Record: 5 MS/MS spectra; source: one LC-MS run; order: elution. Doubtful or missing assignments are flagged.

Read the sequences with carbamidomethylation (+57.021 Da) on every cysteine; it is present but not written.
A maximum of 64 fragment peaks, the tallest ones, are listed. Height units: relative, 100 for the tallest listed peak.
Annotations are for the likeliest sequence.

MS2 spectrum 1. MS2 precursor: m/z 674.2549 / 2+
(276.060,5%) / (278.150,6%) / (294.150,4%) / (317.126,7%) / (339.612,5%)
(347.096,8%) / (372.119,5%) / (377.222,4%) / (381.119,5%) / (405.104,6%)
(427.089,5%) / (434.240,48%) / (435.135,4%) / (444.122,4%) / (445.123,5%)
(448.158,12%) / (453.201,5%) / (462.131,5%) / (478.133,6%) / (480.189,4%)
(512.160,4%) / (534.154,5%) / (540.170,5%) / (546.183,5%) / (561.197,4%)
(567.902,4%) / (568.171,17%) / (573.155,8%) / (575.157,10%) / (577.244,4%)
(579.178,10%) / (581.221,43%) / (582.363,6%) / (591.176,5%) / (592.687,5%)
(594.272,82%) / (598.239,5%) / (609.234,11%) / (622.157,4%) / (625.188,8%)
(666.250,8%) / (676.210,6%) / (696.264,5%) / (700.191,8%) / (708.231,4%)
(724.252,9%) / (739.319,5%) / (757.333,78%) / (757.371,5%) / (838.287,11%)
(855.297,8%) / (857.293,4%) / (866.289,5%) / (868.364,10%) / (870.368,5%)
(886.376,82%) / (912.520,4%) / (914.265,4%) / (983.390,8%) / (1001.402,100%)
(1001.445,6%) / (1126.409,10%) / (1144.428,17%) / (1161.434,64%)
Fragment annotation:
mz,ion
278.15,y2 +MK
377.22,y3 +V
434.24,y4 +G
594.27,y5 +C
757.33,y6 +Y
886.38,y7 +E
1001.40,y8 +D
1161.43,y9 +C
581.22,y9^2+
347.10,b3 +GEC
462.13,b4 +D
591.18,b5 +E
914.27,b7 +YC
577.24,y5-17
868.36,y7-18
983.39,y8-18
1144.43,y9-17
444.12,b4-18
573.16,b5-18
317.13,internal CGV
381.12,internal YCG
405.10,internal ECD
480.19,internal YCGV
568.17,internal CDEY
Peptide call: GECDEYCGVMK - high, 99%
Modified residues: only the fixed ones

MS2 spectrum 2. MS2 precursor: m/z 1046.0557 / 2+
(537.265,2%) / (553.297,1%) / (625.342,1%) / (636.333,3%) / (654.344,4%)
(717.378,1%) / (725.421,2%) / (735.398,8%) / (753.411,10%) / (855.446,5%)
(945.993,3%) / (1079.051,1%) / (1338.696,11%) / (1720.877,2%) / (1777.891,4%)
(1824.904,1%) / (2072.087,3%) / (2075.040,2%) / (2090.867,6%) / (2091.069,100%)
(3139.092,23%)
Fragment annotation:
mz,ion
855.45,y7
1338.70,y11
1720.88,y15
1777.89,y16 +G
945.99,y17^2+ +L
654.34,b7
753.41,b8 +V
636.33,b7-18
735.40,b8-18
725.42,a8
Peptide call: VTLGPDAVPICLPQQHFAK - fairly high, 90%
Modified residues: only the fixed ones

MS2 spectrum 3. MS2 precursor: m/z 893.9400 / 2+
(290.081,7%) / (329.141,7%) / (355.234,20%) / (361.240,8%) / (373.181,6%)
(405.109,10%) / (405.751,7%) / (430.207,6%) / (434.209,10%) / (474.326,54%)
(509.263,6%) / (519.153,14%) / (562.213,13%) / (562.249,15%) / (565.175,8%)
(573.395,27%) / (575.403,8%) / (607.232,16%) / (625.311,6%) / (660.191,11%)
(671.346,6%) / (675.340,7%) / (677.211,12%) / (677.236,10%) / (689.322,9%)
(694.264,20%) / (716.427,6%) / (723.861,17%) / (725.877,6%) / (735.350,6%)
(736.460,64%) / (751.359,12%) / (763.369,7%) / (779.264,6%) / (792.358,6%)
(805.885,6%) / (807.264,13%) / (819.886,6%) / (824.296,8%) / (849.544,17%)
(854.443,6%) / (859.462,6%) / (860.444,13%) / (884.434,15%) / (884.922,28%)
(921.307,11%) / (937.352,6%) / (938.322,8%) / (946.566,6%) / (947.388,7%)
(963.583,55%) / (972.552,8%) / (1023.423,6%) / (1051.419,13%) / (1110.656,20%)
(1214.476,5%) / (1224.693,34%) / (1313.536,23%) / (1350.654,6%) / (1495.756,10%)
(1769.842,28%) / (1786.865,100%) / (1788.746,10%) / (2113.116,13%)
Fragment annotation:
mz,ion
361.24,y3 +LTK
474.33,y4 +L
573.40,y5 +V
736.46,y6 +Y
849.54,y7 +L
963.58,y8 +N
1110.66,y9 +F
1224.69,y10 +N
677.21,b6
824.30,b7 +F
938.32,b8 +N
1051.42,b9 +L
1214.48,b10 +Y
1313.54,b11 +V
946.57,y8-17
1495.76,y12-18
805.89,y13-18^2+
660.19,b6-17
807.26,b7-17
921.31,b8-17
884.92,precursor-18^2+
1786.87,precursor
290.08,internal CE
405.11,internal DCE
Peptide call: ASDCENFNLYVLLTK - high, 99%
Modified residues: only the fixed ones

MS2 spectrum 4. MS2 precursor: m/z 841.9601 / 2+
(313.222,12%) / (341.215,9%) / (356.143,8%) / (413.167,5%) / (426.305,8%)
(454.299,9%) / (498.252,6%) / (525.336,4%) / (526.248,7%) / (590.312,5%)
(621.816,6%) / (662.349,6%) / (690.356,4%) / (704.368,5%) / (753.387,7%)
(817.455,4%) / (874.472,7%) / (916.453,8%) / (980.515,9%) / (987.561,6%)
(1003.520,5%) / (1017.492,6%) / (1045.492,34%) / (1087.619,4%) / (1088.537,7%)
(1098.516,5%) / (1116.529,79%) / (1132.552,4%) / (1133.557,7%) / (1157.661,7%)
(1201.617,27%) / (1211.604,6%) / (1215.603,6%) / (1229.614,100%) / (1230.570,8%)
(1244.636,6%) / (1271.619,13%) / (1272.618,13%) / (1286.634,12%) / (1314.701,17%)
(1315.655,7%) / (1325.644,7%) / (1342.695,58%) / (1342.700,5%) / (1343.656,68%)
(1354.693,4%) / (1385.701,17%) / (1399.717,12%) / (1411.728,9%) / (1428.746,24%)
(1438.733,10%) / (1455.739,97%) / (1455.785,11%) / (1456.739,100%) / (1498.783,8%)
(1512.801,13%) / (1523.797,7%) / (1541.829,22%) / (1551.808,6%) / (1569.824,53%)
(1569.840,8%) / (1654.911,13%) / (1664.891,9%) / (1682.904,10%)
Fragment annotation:
mz,ion
704.37,y5
874.47,y7 +LG
987.56,y8 +L
1157.66,y10 +GL
1569.82,y13 +HQM(+15.99)
526.25,b4
1551.81,y13-18
1682.90,precursor
Peptide call: LHQM(+15.99)GLLLGITEWR - medium, 65%; or other - very low, 35%

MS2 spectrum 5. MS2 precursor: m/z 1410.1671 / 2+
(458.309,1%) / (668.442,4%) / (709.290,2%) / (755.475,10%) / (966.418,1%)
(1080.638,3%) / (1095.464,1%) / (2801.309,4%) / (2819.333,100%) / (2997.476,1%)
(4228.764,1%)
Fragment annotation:
mz,ion
458.31,y4
668.44,y6 +PL
755.48,y7 +S
1080.64,y10 +PDL
709.29,b6
966.42,b9 +SAV
1095.46,b10 +E
2819.33,precursor
Peptide call: DMDSFISAVEQAEDSNPDLSPLALVR - fairly high, 90%
Modified residues: none

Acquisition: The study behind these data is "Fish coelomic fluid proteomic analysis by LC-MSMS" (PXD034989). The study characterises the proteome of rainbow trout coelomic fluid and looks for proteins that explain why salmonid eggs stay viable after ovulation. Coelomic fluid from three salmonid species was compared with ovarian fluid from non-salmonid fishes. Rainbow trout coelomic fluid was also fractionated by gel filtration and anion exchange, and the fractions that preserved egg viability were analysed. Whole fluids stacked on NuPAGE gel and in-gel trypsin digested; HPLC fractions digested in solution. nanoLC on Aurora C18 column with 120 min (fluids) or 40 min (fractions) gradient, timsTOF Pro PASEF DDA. Protein cleavage by trypsin. MS instrument: timsTOF Pro.